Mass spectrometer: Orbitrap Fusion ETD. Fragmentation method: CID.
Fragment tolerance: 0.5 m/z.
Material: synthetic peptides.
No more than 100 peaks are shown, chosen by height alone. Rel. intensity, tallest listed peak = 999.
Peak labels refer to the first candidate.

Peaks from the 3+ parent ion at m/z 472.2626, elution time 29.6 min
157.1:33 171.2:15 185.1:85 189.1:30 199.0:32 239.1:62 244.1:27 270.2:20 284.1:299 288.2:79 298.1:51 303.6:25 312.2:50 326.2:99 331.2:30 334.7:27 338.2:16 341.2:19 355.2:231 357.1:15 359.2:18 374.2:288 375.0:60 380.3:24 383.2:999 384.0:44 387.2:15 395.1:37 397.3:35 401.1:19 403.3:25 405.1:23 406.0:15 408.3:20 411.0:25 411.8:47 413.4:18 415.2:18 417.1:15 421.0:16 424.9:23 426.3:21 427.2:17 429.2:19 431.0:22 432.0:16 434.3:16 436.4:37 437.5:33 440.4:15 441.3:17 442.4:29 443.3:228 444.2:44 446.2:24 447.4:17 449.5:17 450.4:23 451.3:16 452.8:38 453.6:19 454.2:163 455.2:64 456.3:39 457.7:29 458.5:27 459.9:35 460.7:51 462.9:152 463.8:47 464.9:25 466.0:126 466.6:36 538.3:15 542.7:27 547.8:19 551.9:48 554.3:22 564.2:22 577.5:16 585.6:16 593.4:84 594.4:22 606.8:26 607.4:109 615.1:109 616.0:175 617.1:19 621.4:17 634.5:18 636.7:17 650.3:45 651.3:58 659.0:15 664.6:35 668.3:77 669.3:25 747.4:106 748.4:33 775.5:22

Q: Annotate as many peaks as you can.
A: 331.2 is y3 | 446.2 is y4 | 593.4 is y5 | 747.4 is y7 | 616.0 is y11^2 | 443.3 is y12^3 | 185.1 is b2 | 554.3 is b5 | 668.3 is b6 | 383.2 is b7^2 | 374.2 is y7^2 or b7-H2O^2 | 594.4 is y5+i | 669.3 is b6+i | 748.4 is y7+i

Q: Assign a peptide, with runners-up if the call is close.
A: SPQKLNPGFDLAK [0.99]

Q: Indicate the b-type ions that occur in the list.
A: b2, b5, b6 and b7.

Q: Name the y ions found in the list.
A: y3, y4, y5, y7, y11 and y12.

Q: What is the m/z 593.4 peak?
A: The ion observed at m/z 593.4 is y5. It represents the last 5 residues (FDLAK), charge 1+.

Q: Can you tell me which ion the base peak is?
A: That peak, m/z 383.2, is b7^2: the first 7 residues (SPQKLNP), charge 2+.